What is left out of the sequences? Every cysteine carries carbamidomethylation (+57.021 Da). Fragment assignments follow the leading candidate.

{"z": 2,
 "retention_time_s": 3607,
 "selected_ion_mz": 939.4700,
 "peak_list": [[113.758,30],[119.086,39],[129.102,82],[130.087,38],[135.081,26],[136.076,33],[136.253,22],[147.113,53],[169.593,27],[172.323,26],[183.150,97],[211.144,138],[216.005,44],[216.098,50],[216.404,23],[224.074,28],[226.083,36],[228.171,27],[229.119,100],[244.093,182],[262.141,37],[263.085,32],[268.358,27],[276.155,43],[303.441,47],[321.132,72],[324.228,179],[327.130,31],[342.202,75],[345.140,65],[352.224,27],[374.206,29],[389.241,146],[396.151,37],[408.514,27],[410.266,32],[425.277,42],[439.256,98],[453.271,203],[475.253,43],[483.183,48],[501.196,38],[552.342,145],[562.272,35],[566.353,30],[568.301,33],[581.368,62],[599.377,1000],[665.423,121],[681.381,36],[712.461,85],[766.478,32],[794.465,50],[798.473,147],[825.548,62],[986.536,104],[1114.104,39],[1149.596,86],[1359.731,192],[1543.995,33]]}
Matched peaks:
y1 +K 147.113
y2 +D 262.141
y4 +NV 475.253
y7 +PIL 798.473
y9 +GM 986.536
y10 +Y 1149.596
y12 +PI 1359.731
b2 +NE 244.093
b3 +T 345.140
y1-H2O 129.102
y1-NH3 130.087
b2-H2O 226.083
b3-H2O 327.130
b5-H2O 501.196
a2 216.098
PIL internal 324.228
PIY internal 374.206
PIYGM internal 562.272
immonium Y 136.076
Putative IDs:
1. NETSSPIYGMPILNVDK (confidence 0.99)
Calculated mass: 1876.9241 Da; Error: +0.7 ppm; Bond coverage: 9 of 16; Species: Mycobacterium tuberculosis; Precursor neutral mass: 1876.925 Da

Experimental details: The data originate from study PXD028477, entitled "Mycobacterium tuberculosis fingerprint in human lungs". The study's record names Homo sapiens and Mycobacterium tuberculosis H37Rv. Recorded for this sample: material: exhaled breath condensate; extract: total protein, trypsin digest. Proteolysis was carried out with trypsin. The measurements were made on Q Exactive HF-X.